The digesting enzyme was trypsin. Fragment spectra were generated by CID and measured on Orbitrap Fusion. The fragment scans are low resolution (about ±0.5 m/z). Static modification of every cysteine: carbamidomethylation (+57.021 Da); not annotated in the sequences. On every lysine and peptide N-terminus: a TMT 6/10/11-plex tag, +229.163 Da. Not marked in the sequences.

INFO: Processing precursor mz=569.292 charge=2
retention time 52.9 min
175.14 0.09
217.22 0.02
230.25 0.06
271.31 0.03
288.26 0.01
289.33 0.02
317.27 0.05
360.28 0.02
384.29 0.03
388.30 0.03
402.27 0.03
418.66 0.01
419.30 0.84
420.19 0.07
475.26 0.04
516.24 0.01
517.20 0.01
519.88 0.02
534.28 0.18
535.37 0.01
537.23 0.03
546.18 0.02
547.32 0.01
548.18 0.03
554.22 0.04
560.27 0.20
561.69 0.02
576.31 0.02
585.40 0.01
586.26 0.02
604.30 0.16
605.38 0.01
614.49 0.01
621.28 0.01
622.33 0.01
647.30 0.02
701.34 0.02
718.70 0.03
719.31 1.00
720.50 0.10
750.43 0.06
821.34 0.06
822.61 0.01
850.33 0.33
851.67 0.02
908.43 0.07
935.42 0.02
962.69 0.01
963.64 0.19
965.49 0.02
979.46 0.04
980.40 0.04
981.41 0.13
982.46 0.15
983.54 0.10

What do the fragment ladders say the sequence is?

Precursor at m/z 569.292 and 2+, hence neutral mass 1136.569 Da.

y ladder, read from the C-terminal end, beginning with water plus a proton (19.018):
y1 175.14: +156.12 = R
y2 288.26: +113.12 = L/I
y3 419.30: +131.04 = M
y4 534.28: +114.98 = D
y6 750.43: +216.15 = tentatively D + T, or E + S, order unknown
y7 821.34: +70.91 = A
MH+ minus the last y ion: 316.24 = S with the terminal +229.16

b-ion ladder, read starting at the N-terminus, from a single proton (1.007):
b1 317.27: +316.26 = S with the terminal +229.16
b2 388.30: +71.03 = A
b3 475.26: +86.96 = S
b4 604.30: +129.04 = E
b5 719.31: +115.01 = D
b6 850.33: +131.02 = M
b7 963.64: +113.31 = L/I
MH+ less water exceeds the last b ion by 155.93, corresponding to R

The match is SASEDMIR (calculated mass 1136.570 Da). These steps cannot tell L from I.

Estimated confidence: 99%
Peaks accounted for:
719.31,b5
419.30,y3
850.33,b6
560.27,prec-H2O^2+
963.64,b7
534.28,y4
604.30,b4
720.50,b5 M+1
175.14,y1
420.19,y3 M+1
821.34,y7
750.43,y6
317.27,b1
475.26,b3
388.30,b2
360.28,a2
576.31,a4
701.34,b5-H2O
289.33,a1
586.26,b4-H2O
288.26,y2
605.38,b4 M+1
535.37,y4 M+1